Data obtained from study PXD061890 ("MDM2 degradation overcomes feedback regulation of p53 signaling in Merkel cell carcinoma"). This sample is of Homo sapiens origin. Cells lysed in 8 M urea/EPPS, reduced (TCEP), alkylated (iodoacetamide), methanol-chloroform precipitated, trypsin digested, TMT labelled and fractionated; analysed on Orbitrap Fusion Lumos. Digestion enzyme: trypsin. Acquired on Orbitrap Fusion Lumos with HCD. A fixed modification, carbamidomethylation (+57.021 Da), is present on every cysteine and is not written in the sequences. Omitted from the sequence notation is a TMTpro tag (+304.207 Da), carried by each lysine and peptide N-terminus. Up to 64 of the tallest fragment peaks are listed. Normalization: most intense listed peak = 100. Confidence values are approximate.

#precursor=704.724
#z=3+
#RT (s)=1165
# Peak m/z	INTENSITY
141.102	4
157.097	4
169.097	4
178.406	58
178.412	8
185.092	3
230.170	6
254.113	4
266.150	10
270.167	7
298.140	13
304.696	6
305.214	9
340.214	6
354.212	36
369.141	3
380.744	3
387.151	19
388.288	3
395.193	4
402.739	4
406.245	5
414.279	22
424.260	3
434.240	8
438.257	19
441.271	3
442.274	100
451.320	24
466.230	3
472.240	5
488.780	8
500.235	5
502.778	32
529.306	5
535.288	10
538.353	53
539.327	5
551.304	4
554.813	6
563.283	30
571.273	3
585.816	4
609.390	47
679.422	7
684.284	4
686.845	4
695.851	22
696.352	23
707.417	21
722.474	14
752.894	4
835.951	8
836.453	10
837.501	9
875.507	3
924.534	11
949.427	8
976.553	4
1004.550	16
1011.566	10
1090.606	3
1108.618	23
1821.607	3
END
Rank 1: HPPAPAEPSSDLASK
Match confidence: confident
Chemical formula: C81[13C]14H152N20[15N]4O29; Share of listed intensity explained: 81%; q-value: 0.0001; From protein: Ribosome-binding protein 1 (RRBP1, Q9P2E9); Location: 1099-1113; Precursor neutral mass: 2111.150 Da; Residues whose order the peaks leave open: P3-A4
Assigned peaks:
451.320  y1
538.353  y2
609.390  y3
722.474  y4
837.501  y5
924.534  y6
1011.566  y7
1108.618  y8
554.813  y8^2
835.951  y14^2
442.274  b1
539.327  b2
270.167  b2^2
707.417  b4
354.212  b4^2
402.739  b5^2
875.507  b6
438.257  b6^2
1004.550  b7
502.778  b7^2
551.304  b8^2
695.851  b11^2
1090.606  y8-H2O
585.816  b9-H2O^2
686.845  b11-H2O^2
414.279  a1
679.422  a4
976.553  a7
141.102  PA-CO internal
157.097  PS-CO internal
169.097  PA internal
185.092  PS internal
266.150  PPA internal
298.140  PAE internal
387.151  PSSD internal
395.193  PAEP internal
434.240  PPAPA internal
466.230  PAPAE internal
500.235  PSSDL internal
563.283  PPAPAE internal
571.273  PSSDLA internal
305.214  tag ion
696.352  b11^2 isotope
836.453  y14^2 isotope